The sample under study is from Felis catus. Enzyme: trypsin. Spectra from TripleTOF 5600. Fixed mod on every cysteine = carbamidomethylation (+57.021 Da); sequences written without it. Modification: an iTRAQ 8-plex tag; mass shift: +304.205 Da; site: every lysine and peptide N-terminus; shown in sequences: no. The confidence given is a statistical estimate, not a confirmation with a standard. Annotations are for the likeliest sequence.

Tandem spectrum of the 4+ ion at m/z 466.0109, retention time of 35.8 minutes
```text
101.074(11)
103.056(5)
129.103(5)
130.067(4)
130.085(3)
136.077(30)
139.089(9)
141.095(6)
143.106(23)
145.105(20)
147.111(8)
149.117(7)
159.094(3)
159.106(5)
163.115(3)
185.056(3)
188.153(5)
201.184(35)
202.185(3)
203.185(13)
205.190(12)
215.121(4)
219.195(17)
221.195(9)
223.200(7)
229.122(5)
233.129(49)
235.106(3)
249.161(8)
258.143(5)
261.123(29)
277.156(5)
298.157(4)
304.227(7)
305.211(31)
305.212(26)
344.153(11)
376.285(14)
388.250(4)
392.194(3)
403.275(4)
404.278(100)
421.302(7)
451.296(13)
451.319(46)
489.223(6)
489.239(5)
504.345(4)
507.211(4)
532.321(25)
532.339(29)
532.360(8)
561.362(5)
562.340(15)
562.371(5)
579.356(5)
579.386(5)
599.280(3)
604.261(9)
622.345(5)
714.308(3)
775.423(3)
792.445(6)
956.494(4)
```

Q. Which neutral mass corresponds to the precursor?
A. Neutral mass: 1860.014 Da; formula: (m/z − 1.00728) × 4.

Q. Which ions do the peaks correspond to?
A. 451.32 [y1 +K]; 579.39 [y2 +Q]; 956.49 [y5 +DDF]; 404.28 [b1 +V]; 532.34 [b2 +Q]; 792.45 [b4 +PY]; 561.36 [y2-18]; 562.34 [y2-17]; 775.42 [b4-17]; 376.29 [a1]; 504.35 [a2]; 507.21 [internal YLDD]; 604.26 [internal PYLDD]; 136.08 [immonium Y]; 305.21 [cleaved tag]

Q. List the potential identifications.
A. VQPYLDDFQK
Confidence: confident
Also possible: -

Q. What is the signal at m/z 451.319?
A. The ion y1 gives the peak at m/z 451.319; it corresponds to the last residue (K), charge 1+.

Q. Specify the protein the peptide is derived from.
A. Apolipoprotein A-I (APOA1, A0ABI7YH13), residues 170 to 179.

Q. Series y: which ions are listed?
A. y1, y2 and y5.

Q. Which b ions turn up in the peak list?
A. b1, b2 and b4.